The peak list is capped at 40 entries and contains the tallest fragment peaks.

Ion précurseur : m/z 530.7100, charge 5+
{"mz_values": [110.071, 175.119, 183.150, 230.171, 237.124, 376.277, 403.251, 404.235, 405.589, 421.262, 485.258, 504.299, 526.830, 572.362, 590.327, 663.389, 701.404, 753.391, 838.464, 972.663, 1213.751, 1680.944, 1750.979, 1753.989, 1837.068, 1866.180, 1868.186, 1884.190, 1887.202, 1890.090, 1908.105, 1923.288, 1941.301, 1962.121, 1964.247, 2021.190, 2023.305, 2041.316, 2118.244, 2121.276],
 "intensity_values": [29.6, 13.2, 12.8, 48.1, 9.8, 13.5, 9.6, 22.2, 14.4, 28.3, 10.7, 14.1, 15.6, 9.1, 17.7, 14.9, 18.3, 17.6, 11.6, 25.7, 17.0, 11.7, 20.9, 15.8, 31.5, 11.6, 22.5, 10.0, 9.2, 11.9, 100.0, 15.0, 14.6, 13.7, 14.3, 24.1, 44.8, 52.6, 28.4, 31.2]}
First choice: (+229.16)-SSQPLASK(+229.16)QEK(+229.16)DGTEK(+229.16)
Probability correct: 0.90
PTMs: a TMT 6/10/11-plex tag on the N-terminus, a TMT 6/10/11-plex tag on K8, a TMT 6/10/11-plex tag on K11 and a TMT 6/10/11-plex tag on K16; Monoisotopic mass: 2648.5156 Da; Precursor mass error: -0.8 ppm; Share of listed intensity explained: 36%; Backbone bonds with an ion: 7 of 15; Protein match: High mobility group protein HMG-I/HMG-Y (HMGA1, P17096); Protein's organism: Homo sapiens; Order not fixed by the main ion series: S1-S2, S7-D12, G13-E15
Ions assigned:
376.277: y1+
663.389: y4+
1837.068: y10+
1908.105: y11+
2021.190: y12+
2118.244: y13+
404.235: b2+
1890.090: y11-H2O+
504.299: a3+
230.171: whole tag

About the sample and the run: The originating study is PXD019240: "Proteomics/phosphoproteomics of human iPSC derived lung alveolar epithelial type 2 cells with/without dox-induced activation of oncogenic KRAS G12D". The sample analysed here came from Homo sapiens. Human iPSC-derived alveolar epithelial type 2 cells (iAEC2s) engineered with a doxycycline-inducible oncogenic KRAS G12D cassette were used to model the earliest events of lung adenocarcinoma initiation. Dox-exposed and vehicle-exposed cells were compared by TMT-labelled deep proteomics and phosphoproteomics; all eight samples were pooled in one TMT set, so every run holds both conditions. Recorded for this sample: strain: iPSC line with NKX2-1 GFP and SFTPC tdTomato reporters; material: iPSC-derived alveolar epithelial type 2 cells; genotype: doxycycline-inducible KRAS G12D in AAVS1; extract: whole proteome; tmt mix: doxycycline vs vehicle. The digestion used trypsin. The spectra were recorded on Q Exactive HF-X. The peak lists were processed by MaxQuant, which moves fragments of known charge to their 1+ m/z.